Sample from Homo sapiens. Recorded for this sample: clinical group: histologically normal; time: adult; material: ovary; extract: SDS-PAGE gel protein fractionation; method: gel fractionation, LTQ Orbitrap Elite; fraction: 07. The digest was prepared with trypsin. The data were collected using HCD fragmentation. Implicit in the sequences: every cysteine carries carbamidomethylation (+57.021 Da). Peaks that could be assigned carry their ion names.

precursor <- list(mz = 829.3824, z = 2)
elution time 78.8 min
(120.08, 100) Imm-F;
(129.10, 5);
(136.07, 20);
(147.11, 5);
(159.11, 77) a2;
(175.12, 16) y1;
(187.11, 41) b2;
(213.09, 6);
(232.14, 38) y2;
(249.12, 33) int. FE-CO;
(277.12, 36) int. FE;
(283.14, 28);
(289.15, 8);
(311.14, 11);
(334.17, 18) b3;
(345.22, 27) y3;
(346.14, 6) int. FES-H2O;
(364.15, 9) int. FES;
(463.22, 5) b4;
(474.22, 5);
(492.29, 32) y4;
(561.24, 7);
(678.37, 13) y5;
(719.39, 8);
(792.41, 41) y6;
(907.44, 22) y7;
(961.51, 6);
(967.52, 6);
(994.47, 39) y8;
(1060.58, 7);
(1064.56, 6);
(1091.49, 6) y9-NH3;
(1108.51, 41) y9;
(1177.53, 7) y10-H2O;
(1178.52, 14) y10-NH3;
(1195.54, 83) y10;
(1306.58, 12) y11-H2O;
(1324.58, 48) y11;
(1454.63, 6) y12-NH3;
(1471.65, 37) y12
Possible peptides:
  SVFESNSDNWFLGR, probability 0.99
Elemental formula: C74H104N20O24 | Matched intensity: 86% | Bond coverage: 12 of 13 | Protein match: Acrosomal protein KIAA1210 (KIAA1210, Q9ULL0) | Organism: Homo sapiens | Observed mass: 1656.750 Da